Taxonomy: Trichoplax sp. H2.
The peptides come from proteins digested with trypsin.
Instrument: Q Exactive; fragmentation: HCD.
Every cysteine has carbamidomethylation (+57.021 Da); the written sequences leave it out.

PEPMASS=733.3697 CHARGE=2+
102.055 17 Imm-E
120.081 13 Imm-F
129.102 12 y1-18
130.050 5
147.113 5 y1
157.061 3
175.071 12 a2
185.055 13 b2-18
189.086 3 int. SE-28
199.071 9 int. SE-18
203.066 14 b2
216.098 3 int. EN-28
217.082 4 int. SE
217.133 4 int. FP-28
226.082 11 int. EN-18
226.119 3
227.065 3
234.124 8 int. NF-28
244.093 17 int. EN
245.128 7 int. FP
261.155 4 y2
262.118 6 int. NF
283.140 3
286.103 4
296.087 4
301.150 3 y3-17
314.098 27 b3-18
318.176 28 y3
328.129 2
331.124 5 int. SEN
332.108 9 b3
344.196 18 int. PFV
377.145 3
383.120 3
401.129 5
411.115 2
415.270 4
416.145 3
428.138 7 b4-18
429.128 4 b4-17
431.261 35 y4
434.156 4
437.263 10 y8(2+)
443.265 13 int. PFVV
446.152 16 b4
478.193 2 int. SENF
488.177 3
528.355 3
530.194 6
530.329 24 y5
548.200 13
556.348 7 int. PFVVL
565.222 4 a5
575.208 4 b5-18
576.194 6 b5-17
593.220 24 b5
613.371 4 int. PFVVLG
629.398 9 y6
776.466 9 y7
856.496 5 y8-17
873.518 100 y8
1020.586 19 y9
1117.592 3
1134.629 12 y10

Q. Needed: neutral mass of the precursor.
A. In daltons, 1464.725, from (m/z − 1.00728) × 2.

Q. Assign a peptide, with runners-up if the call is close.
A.
  DSENFPFVVLGNK (0.99)

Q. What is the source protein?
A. Rab7 protein (TRIADDRAFT_20105, B3RID8, Trichoplax adhaerens), residues 114 to 126.

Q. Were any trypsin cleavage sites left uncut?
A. No site was missed.

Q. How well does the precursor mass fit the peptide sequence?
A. Calculation gives m/z 733.3697, hence an error of 0.0 ppm.

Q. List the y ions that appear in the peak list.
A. y1, y2, y3, y4, y5, y6, y7, y8, y9 and y10.